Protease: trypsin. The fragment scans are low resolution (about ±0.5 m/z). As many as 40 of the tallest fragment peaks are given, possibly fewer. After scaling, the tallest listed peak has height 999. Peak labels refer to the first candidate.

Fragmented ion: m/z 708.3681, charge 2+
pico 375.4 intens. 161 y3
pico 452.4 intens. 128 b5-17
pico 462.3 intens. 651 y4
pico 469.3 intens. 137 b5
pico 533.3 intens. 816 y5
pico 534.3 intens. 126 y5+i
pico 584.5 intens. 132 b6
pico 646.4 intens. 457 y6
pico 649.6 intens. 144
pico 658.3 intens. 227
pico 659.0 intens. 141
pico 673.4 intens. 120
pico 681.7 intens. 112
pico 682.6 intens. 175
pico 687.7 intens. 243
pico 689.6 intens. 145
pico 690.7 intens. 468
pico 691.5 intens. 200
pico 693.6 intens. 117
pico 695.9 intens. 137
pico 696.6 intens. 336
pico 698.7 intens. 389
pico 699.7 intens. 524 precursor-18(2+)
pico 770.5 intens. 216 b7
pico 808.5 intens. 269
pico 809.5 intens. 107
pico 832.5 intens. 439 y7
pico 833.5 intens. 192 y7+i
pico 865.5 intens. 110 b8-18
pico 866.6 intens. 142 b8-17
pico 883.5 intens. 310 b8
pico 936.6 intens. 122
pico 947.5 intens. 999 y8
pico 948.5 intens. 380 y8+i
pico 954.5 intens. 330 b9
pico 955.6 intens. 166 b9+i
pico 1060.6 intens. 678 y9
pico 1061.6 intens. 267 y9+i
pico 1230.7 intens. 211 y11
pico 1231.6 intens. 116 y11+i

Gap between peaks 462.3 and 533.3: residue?
Measured gap 71.0 versus residue mass 71.0: a match to alanine (A).

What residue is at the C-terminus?
R, arginine.

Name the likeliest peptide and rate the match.
#1 GQGLLDWLASAER [99%]

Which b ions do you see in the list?
b5, b6, b7, b8 and b9.

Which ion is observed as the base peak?
The signal at m/z 947.5 corresponds to y8, namely the last 8 residues (DWLASAER), charge 1+.

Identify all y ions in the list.
y3, y4, y5, y6, y7, y8, y9 and y11.

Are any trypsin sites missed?
No missed cleavages.